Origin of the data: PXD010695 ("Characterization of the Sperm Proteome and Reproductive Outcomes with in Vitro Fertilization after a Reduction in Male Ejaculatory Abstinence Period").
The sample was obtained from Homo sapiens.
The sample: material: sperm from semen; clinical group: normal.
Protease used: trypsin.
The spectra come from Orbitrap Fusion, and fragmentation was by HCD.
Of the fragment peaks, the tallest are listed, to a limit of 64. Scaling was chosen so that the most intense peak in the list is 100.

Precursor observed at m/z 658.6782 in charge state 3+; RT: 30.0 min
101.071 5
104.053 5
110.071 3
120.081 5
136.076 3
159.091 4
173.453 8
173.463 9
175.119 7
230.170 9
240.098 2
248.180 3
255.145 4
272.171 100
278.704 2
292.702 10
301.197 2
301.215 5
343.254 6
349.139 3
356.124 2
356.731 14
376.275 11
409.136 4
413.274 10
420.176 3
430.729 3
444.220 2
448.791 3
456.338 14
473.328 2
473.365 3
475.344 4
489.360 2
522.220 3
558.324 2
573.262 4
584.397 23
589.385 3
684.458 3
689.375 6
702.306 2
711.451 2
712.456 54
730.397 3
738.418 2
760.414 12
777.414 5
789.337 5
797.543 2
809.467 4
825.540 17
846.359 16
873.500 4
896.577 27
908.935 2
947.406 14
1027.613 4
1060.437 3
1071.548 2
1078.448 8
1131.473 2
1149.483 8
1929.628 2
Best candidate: [TMT6plex]-LLQQLAMTGSEEGDPR (99%)
Mods: a TMT 6/10/11-plex tag on the N-terminus; Theoretical neutral mass: 1973.0091 Da; Error: +1.9 ppm; Explained intensity: 66%; Bonds covered: 14 of 15; Measured neutral mass: 1973.013 Da; Residues whose order the peaks leave open: G13-D14
Fragment annotation: imm. Q 101.071 | imm. M 104.053 | y1 175.119 | cleaved tag 230.170 | y2-NH3 255.145 | y2 272.171 | b1 343.254 | y4 444.220 | b2 456.338 | y5 573.262 | b3 584.397 | a4 684.458 | y6 702.306 | b4 712.456 | y7 789.337 | a5 797.543 | b5 825.540 | y8 846.359 | b6 896.577 | y9 947.406 | b7 1027.613 | y10-H2O 1060.437 | y10 1078.448 | y11-H2O 1131.473 | y11 1149.483